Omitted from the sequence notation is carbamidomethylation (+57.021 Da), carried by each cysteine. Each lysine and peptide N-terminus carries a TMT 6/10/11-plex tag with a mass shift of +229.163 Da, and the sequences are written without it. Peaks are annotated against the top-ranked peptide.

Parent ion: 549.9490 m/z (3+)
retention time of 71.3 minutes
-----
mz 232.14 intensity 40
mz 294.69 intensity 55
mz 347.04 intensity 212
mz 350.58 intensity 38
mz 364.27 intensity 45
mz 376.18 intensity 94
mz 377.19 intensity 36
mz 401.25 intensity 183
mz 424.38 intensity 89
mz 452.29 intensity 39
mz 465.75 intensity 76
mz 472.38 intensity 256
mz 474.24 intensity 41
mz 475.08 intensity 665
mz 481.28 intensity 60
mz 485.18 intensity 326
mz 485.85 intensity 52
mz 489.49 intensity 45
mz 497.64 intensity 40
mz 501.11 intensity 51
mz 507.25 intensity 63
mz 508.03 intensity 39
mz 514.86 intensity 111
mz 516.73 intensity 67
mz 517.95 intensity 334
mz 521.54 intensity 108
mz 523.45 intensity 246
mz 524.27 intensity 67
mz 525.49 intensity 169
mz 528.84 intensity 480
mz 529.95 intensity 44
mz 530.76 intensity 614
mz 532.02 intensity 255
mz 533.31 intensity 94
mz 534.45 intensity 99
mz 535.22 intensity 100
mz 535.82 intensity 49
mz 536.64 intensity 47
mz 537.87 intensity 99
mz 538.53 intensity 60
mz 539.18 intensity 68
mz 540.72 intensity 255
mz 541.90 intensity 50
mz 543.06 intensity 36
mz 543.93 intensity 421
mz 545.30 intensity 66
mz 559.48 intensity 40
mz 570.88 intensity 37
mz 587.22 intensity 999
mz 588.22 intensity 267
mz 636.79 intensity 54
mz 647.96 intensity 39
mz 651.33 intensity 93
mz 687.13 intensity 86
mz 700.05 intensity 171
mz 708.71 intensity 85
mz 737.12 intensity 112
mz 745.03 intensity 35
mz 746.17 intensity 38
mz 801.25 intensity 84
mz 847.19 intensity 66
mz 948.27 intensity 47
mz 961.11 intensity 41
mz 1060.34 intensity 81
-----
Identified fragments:
ion	m/z
b5 or b10(2+)	587.22
y4	475.08
b9(2+)	530.76
parent-18(3+)	543.93
b8-18(2+)	472.38
y3	347.04
b7(2+)	401.25
b13(2+)	737.12
b11(2+)	651.33
y7(2+)	424.38
b12(2+)	708.71
b7	801.25
b9	1060.34
b8(2+)	481.28
y8	948.27
y2	232.14
Peptide: EGGGGITCVLQDGR, 0.99
PTMs: only the fixed ones
Error: +0.2 ppm
Explained intensity: 46%
From protein: Oxygen-dependent coproporphyrinogen-III oxidase, mitochondrial (Cpox, P36552)
Organism: Mus musculus
Observed mass: 1646.825 Da
Order not shown by the fragments: E1-I6

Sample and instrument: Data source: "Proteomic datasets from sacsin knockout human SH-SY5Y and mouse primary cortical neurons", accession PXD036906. Organism: Mus musculus. Proteolytic enzyme: trypsin. Fragmentation mode: CID. Fragment tolerance: 0.5 m/z.